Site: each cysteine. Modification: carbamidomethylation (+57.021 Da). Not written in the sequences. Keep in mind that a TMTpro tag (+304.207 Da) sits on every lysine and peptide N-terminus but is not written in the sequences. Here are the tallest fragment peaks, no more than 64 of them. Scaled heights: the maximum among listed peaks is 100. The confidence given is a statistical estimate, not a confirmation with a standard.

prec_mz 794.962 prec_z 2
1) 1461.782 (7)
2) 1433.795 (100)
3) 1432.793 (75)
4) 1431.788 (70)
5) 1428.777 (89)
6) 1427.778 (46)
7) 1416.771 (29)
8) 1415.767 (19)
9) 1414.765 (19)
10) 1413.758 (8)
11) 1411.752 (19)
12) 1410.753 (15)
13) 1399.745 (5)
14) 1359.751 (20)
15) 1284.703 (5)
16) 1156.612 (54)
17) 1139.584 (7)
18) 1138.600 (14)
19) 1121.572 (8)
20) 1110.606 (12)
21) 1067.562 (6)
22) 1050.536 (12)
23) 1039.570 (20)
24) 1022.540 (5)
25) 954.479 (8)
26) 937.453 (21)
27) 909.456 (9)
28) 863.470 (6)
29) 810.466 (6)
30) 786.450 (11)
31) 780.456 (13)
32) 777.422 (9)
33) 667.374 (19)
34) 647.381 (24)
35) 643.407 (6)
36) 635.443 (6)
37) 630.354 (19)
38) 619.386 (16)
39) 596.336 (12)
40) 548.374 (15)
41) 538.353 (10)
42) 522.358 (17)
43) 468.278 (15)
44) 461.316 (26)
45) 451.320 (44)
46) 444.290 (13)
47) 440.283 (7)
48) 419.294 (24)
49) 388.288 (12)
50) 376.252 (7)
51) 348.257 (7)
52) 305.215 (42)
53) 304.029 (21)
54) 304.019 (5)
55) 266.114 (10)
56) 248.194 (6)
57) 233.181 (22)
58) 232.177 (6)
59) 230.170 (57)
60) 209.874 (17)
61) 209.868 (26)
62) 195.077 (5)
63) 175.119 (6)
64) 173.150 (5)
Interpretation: RGEFCIAK
P(correct): 99%
PTMs: only the fixed ones
Formula: C58[13C]14H119N15[15N]4O18S
Intensity explained: 25%
Cleavages seen: 5 of 7
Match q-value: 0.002
Residues whose order the peaks leave open: G2-E3, F4-C5
Peak annotations: 305.215 [tag ion] | 451.320 [y1] | 461.316 [b1] | 522.358 [y2] | 619.386 [a3] | 630.354 [b3-NH3] | 635.443 [y3] | 647.381 [b3] | 777.422 [b4-NH3] | 786.450 [precursor-NH3++] | 937.453 [b5-NH3] | 954.479 [b5] | 1039.570 [a6] | 1050.536 [b6-NH3] | 1067.562 [b6] | 1110.606 [a7] | 1121.572 [b7-NH3] | 1138.600 [b7]

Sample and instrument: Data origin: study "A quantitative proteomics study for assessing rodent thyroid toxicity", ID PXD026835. The sample was obtained from Rattus norvegicus. Male Wistar rats were fed the direct thyroid toxicant propylthiouracil or the indirect toxicant phenytoin at two doses for 2 or 4 weeks, or 4 weeks plus 2 weeks recovery, with vehicle-diet controls, to study thyroid toxicity by multi-omics. Liver and thyroid proteomes were measured in TMTpro 16-plex mixes, each combining treatment groups, controls and a pooled reference. The runs here are the two fractions of one liver TMT mix. Cleaved with trypsin. Mass spectrometer: Q Exactive HF. Fragmentation method: HCD.